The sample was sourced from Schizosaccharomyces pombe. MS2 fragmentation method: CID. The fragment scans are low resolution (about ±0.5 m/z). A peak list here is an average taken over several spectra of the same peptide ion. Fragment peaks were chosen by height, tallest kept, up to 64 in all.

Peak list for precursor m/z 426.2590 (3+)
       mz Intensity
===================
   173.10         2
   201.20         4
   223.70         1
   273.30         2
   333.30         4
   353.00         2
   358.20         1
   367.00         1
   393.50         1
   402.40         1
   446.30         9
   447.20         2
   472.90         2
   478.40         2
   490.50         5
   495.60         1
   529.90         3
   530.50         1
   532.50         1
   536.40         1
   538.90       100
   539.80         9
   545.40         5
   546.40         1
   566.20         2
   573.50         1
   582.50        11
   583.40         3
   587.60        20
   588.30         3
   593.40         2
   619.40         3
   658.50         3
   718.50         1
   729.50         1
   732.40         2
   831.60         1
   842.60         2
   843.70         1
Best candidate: LSPHLAIVLADK
Posterior probability: 0.99
Chemical formula: C59H101N15O16; Share of listed intensity explained: 72%; Backbone bonds with an ion: 9 of 11; From protein: Uncharacterized protein C18G6.12c (SPAC18G6.12c, Q10111); Protein positions: 40-51; Taxon: Schizosaccharomyces pombe; Order not fixed by the main ion series: A10-K12
Assigned peaks: 201.20 (b2), 333.30 (y3), 446.30 (y4), 447.20 (y4 iso1), 472.90 (b9^2), 490.50 (y9^2), 529.90 (y10-18^2), 538.90 (y10^2), 545.40 (y5), 546.40 (y5 iso1), 582.50 (y11^2), 619.40 (b6), 658.50 (y6), 729.50 (y7), 831.60 (b8), 842.60 (y8), 843.70 (y8 iso1)